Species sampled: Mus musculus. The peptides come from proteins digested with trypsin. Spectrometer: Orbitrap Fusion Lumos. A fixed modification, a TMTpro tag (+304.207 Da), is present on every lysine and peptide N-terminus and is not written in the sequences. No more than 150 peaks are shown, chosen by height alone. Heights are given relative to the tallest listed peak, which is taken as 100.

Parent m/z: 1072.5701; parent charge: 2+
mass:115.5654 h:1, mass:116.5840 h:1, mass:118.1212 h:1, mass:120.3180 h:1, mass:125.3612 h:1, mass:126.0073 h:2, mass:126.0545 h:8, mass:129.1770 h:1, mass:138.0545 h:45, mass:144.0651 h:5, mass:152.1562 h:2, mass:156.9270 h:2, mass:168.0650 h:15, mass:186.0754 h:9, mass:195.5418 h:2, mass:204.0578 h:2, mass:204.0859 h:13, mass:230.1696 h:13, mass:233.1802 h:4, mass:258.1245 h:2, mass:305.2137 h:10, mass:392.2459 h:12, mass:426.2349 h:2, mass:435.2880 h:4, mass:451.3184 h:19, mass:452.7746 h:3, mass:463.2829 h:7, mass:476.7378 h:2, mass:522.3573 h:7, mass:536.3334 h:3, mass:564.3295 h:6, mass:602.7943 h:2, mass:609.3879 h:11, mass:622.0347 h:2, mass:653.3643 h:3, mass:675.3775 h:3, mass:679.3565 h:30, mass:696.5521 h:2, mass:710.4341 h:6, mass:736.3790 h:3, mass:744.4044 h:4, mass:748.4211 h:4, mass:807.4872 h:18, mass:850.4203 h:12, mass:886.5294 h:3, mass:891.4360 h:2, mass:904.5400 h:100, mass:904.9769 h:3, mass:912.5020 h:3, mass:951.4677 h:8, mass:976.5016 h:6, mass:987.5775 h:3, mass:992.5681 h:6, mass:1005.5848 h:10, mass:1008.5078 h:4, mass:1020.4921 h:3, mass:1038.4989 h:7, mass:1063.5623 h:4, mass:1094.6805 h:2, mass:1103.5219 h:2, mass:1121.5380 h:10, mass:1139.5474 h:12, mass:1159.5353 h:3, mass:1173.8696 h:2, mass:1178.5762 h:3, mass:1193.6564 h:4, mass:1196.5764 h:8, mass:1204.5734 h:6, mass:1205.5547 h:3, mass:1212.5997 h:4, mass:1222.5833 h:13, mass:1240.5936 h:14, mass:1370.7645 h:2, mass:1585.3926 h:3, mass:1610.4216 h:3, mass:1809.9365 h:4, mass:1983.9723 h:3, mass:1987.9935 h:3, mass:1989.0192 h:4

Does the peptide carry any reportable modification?
None to report.

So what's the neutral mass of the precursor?
2143.126 Da, i.e. (m/z − 1.00728) × 2.

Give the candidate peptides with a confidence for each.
{"SATDGNTSTTPPTSAK": "99%"}

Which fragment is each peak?
intact tag: 305.2137
b1+: 392.2459
a2+: 435.2880
y1+: 451.3184
b2+: 463.2829
y2+: 522.3573
a3+: 536.3334
b3+: 564.3295
y3+: 609.3879
b4+: 679.3565
y4+: 710.4341
b5+: 736.3790
y5+: 807.4872
b6+: 850.4203
y6-H2O+: 886.5294
y6+: 904.5400
b7+: 951.4677
y7-H2O+: 987.5775
y7+: 1005.5848
b8-H2O+: 1020.4921
b8+: 1038.4989
prec-H2O++: 1063.5623
b9-H2O+: 1121.5380
b9+: 1139.5474
y9+: 1193.6564
a10+: 1212.5997
b10-H2O+: 1222.5833
b10+: 1240.5936